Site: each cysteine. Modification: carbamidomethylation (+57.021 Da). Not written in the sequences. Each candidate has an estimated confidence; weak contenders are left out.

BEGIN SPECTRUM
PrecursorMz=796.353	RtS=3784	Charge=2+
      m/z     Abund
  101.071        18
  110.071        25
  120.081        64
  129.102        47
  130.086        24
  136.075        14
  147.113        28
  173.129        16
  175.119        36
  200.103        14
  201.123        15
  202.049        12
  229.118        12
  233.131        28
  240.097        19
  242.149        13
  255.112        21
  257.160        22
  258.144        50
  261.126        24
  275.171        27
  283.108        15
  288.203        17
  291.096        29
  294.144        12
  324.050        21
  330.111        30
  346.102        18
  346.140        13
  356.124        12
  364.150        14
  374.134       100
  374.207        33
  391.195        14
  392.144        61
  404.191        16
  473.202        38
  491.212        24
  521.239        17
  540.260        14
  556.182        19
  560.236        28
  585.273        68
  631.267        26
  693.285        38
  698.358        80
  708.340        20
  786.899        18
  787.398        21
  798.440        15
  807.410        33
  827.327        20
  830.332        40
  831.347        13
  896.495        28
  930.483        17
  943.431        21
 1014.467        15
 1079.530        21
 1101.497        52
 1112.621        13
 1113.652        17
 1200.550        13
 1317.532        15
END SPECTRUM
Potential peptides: {"(+27.99)-DFTVSALHGDMDQK": 0.85}
Mods: formylation on the N-terminus
Chemical formula: C67H102N18O25S
Theoretical neutral mass: 1590.6984 Da
Share of listed intensity explained: 48%
Cleavages seen: 9 of 13
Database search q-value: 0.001
Protein match: Eukaryotic initiation factor 4A-II (EIF4A2, Q14240)
Species: Homo sapiens
Precursor neutral mass: 1590.691 Da
Stretches of unproven order: D1-F2, L7-H8, G9-D10, M11-D12
Identified fragments:
m/z 147.113: y1
m/z 275.171: y2
m/z 521.239: y4
m/z 693.285: y6
m/z 943.431: y8
m/z 1014.467: y9
m/z 1101.497: y10
m/z 291.096: b2
m/z 392.144: b3
m/z 491.212: b4
m/z 1317.532: b12
m/z 129.102: y1-H2O
m/z 130.086: y1-NH3
m/z 257.160: y2-H2O
m/z 258.144: y2-NH3
m/z 374.134: b3-H2O
m/z 473.202: b4-H2O
m/z 560.236: b5-H2O
m/z 631.267: b6-H2O
m/z 364.150: a3
m/z 173.129: internal-TV-CO
m/z 201.123: internal-TV
m/z 101.071: imm. Q
m/z 110.071: imm. H
m/z 120.081: imm. F

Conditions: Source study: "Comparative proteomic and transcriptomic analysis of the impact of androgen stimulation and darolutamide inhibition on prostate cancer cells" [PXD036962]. The sample material stems from Homo sapiens. Proteins were proteolysed with trypsin. Mass spectrometer: Q Exactive Plus. Fragmentation method: HCD.